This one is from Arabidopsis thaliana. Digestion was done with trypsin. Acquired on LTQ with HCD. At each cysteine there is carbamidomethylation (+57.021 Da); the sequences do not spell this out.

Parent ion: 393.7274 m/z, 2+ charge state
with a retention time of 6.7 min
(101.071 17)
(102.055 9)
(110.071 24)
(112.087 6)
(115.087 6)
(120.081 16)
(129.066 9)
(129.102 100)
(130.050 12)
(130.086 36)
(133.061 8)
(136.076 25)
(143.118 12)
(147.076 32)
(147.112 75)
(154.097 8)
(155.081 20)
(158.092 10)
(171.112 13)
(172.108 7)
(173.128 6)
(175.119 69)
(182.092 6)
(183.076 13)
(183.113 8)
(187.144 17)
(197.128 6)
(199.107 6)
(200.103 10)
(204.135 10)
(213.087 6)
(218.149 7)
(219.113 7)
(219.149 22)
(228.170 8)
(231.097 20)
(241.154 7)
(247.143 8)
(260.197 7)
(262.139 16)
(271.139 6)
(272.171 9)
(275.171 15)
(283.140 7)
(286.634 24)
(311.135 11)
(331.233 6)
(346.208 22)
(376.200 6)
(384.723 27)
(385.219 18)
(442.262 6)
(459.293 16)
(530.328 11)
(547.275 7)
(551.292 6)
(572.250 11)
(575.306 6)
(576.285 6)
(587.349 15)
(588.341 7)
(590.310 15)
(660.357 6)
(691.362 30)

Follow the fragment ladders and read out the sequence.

A neutral mass of 785.440 Da follows from the precursor at m/z 393.7274 with charge 2+.

y series, read from the C-terminus, beginning at water plus a proton (19.018):
y1 147.112: +128.094 = K
y2 218.149: +71.037 = A
y3 275.171: +57.022 = G
y4 346.208: +71.037 = A
y5 459.293: +113.085 = L/I
y6 530.328: +71.035 = A
y7 587.349: +57.021 = G
Difference between MH+ and the last y ion: 199.10 = a gap that fits A + Q (order open)

These steps get as far as <gap 199.10>GALAGAK, leaving the gaps open. Any L could be I.

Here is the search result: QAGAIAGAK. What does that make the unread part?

QA weighs 199.096, for the gap of 199.10.
Calculated mass 785.440 Da; observed 785.440 Da.

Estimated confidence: almost certain, 99%
Fragment ions:
101.071	a1
129.102	y1-18
130.086	y1-17
147.112	y1
172.108	a2
182.092	b2-18
183.076	b2-17
200.103	b2
218.149	y2
275.171	y3
311.135	b4-17
346.208	y4
384.723	precursor-18(2+)
442.262	y5-17
459.293	y5
530.328	y6
551.292	b7-18
587.349	y7